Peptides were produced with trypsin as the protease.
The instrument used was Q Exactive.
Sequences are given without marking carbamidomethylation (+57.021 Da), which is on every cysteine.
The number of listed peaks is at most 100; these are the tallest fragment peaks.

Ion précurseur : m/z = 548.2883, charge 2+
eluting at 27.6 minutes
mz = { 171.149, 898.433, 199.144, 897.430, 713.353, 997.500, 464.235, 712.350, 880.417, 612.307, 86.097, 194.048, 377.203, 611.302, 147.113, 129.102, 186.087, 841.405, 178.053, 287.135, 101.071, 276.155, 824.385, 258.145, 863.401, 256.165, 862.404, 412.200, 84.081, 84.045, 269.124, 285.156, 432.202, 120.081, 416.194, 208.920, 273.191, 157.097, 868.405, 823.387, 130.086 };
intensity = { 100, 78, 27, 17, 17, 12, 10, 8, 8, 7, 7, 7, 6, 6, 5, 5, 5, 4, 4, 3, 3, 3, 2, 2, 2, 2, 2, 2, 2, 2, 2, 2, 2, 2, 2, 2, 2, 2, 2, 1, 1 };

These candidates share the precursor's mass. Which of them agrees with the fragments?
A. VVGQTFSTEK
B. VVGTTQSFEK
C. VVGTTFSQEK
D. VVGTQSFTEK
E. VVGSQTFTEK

A, peptide VVGQTFSTEK. Matching the b and y ions to the spectrum gives 9 for A, 5 for B, 5 for C, 7 for D and 6 for E.

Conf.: 99%
What each peak is:
- a2, 171.149
- b2, 199.144
- y8, 897.430
- y4, 464.235
- y6, 712.350
- y3, 377.203
- y5, 611.302
- y1, 147.113
- y1-H2O, 129.102
- int. GQ, 186.087
- int. GQT, 287.135
- immonium Q, 101.071
- y2, 276.155
- y2-H2O, 258.145
- b3, 256.165
- immonium K-NH3, 84.081
- immonium E-H2O, 84.045
- int. GQT-H2O, 269.124
- int. VGQ, 285.156
- immonium F, 120.081
- int. VG, 157.097
- y7-NH3, 823.387
- y1-NH3, 130.086